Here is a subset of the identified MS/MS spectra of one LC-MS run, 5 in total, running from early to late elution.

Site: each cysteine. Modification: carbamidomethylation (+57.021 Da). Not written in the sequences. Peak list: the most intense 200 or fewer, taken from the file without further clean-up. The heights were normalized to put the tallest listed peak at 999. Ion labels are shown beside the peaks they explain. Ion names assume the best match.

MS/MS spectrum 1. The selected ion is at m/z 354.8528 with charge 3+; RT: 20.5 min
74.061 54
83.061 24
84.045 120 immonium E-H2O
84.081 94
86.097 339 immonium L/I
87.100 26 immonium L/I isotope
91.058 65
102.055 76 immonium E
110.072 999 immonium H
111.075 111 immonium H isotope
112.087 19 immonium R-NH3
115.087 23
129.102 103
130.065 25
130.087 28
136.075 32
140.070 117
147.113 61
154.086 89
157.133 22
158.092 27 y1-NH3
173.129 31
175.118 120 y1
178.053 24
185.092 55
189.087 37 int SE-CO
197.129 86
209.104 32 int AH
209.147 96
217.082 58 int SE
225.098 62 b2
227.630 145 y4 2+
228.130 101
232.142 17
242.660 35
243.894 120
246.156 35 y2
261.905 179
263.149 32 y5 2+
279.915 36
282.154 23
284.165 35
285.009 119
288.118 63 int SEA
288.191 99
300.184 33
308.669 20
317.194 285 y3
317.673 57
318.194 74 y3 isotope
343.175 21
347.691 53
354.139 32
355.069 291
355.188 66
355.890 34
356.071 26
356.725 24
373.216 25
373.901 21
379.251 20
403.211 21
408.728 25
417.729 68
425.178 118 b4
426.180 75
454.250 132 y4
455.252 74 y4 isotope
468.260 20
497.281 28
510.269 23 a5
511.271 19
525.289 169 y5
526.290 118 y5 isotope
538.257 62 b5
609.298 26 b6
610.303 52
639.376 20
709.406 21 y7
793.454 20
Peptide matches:
1. HSEAIAHAAR	very high

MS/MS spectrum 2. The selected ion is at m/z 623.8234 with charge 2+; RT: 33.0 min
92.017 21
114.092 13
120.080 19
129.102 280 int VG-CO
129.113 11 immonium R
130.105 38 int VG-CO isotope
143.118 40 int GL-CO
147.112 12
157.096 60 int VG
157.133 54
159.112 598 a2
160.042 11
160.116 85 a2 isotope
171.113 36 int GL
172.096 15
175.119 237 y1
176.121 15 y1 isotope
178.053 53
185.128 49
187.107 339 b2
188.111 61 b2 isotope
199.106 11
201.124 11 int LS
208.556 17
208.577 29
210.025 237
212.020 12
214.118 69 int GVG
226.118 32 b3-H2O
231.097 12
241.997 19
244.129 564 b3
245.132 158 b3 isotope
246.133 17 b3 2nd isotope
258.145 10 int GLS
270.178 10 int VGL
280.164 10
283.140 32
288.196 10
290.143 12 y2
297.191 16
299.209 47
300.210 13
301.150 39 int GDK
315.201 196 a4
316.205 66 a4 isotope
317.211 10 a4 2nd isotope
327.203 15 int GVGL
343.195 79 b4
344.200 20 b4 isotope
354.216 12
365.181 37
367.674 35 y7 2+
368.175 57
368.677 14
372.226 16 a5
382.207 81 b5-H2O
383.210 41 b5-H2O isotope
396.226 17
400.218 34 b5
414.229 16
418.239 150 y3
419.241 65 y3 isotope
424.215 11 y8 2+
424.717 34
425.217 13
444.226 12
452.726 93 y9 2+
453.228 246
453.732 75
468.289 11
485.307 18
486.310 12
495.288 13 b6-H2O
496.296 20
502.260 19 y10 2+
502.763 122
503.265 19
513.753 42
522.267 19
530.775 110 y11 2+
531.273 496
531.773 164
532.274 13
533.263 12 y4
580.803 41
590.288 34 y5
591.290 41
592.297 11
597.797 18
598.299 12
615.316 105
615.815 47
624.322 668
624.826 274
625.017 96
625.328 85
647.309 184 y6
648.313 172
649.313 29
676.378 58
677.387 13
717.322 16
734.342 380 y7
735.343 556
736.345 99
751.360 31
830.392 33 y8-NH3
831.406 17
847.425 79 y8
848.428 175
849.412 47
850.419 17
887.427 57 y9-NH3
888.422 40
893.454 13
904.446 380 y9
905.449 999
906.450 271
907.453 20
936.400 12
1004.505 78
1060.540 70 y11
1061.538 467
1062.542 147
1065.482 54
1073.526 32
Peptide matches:
1. SVGVGLSGGDKDR	very high

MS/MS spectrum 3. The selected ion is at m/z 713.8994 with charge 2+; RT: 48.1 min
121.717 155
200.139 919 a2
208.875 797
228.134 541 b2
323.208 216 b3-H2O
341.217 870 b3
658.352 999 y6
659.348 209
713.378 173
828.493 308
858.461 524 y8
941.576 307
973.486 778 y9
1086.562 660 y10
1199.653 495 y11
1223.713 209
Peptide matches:
1. NLLLDSLPEGTVR	high

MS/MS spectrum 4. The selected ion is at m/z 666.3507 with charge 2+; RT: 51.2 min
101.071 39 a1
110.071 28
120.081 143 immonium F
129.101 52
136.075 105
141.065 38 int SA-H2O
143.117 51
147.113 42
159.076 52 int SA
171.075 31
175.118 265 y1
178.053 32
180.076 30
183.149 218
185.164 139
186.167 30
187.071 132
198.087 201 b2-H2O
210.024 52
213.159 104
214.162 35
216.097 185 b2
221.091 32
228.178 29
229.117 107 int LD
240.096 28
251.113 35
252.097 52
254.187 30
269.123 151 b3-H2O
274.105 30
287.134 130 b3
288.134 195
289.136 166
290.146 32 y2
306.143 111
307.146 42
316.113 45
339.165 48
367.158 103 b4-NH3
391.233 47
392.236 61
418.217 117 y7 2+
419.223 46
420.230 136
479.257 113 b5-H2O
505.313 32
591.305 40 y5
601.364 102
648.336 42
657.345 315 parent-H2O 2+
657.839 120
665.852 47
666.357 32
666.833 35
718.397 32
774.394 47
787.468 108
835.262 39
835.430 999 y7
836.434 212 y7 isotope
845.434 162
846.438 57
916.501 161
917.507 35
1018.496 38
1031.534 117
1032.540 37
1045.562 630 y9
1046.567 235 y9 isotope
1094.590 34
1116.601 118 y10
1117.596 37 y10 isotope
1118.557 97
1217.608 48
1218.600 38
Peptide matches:
1. QSAPIPFTSLDR	very high

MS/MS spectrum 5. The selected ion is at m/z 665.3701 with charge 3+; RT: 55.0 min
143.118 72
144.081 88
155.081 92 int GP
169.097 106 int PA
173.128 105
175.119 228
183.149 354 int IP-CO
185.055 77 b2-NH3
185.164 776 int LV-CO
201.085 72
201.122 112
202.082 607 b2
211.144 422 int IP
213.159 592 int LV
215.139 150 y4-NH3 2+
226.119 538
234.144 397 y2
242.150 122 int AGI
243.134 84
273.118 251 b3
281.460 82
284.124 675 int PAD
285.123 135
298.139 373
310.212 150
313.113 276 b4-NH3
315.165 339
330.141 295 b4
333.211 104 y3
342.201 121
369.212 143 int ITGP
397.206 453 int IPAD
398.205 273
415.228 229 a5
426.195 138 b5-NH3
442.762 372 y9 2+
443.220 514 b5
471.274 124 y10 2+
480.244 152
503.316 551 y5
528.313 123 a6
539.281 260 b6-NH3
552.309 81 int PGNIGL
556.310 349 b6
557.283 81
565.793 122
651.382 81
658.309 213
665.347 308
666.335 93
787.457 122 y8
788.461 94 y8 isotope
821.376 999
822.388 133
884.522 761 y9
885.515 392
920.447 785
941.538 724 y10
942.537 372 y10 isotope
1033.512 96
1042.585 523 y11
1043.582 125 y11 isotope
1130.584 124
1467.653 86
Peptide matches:
1. SNAGIIPADITGPGNIGLVSK	very high

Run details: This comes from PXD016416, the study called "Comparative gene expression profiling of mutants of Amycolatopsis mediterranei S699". Species sampled: Amycolatopsis mediterranei S699. Sample conditions: material: cells. Peptides were produced with trypsin as the protease. Mass spectrometer used: Q Exactive.